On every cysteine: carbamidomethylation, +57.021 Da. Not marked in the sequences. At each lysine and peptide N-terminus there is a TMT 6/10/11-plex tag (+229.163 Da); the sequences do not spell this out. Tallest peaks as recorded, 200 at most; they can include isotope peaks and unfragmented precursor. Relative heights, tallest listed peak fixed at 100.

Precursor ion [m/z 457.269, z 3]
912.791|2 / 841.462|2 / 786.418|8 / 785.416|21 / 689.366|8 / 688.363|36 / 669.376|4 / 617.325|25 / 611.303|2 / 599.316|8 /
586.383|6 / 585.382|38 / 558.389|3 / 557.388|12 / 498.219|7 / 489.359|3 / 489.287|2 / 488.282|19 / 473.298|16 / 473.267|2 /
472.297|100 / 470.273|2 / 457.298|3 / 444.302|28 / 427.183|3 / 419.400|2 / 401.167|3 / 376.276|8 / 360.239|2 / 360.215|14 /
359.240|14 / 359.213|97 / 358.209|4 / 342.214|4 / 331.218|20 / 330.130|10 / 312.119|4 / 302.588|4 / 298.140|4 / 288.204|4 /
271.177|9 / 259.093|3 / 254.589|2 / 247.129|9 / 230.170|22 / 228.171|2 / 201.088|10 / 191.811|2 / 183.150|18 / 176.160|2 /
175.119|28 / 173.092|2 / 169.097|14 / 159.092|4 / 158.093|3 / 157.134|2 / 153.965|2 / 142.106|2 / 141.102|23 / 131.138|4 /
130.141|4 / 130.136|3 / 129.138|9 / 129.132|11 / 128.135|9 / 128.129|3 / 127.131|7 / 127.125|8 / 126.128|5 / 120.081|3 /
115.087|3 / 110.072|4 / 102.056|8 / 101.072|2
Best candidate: ELIPAEEALR
Match probability: 99%
Competing matches: none
Modifications: only the fixed ones | Intensity explained: 88% | From protein: Plectin (Plec, Q9QXS1) | Residues: 3933-3942 | Residues the ladder does not order: none
Marked peaks: 472.297 b2, 359.213 b1, 585.382 b3, 688.363 y6, 444.302 a2, 175.119 y1, 617.325 y5, 141.102 int(PA-CO), 230.170 intact tag, 785.416 y7, 331.218 a1, 488.282 y4, 473.298 b2 13C, 359.240 y3, 169.097 int(PA), 360.215 b1 13C, 557.388 a3, 129.132 reporter, 330.130 int(AEE), 201.088 int(AE), 271.177 y2-NH3, 129.138 reporter, 128.135 reporter, 689.366 y6 13C, 786.418 y7 13C, 127.125 reporter, 102.056 Imm-E, 599.316 y5-H2O, 127.131 reporter, 498.219 int(PAEEA), 586.383 b3 13C, 126.128 reporter, 131.138 reporter, 312.119 int(AEE-H2O), 298.140 int(PAE), 130.141 reporter, 288.204 y2, 342.214 y3-NH3, 128.129 reporter, 158.093 y1-NH3, 401.167 int(AEEA), 130.136 reporter, 427.183 int(PAEE), 558.389 a3 13C, 259.093 int(EE), 489.287 y4 13C, 173.092 int(AE-CO), 611.303 int(PAEEAL), 470.273 y4-H2O, 142.106 int(PA-CO) 13C

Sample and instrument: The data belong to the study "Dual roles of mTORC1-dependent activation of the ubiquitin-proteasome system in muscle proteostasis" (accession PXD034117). Biological source: Mus musculus. Sample details: material: skeletal muscle. The digest was prepared with trypsin. These spectra were measured on Q Exactive HF.